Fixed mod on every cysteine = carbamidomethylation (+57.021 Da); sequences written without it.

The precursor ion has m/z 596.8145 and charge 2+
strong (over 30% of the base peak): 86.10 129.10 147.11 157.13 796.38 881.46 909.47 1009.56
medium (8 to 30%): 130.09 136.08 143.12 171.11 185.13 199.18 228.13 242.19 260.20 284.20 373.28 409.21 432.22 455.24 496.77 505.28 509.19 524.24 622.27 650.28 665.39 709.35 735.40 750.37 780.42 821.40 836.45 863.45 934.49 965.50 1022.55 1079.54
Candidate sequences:
  LNETTALW[+15.9949]TK (99%)
Precursor mass error: +0.7 ppm
Bond coverage: 5 of 9
Neutral mass: 1191.614 Da
Assigned peaks: 129.10: y1-H2O, 86.10: immonium L/I, 147.11: y1, 130.09: y1-NH3, 432.22: y3-H2O, 228.13: b2, 735.40: y6, 836.45: y7, 965.50: y8, 1079.54: y9

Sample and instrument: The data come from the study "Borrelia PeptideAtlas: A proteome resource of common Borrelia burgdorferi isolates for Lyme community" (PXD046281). organism=Borreliella burgdorferi. Recorded for this sample: run type: fraction series; strain: B31-5A4; extract: total proteome, high pH reversed-phase fractionation; fraction: fraction 3.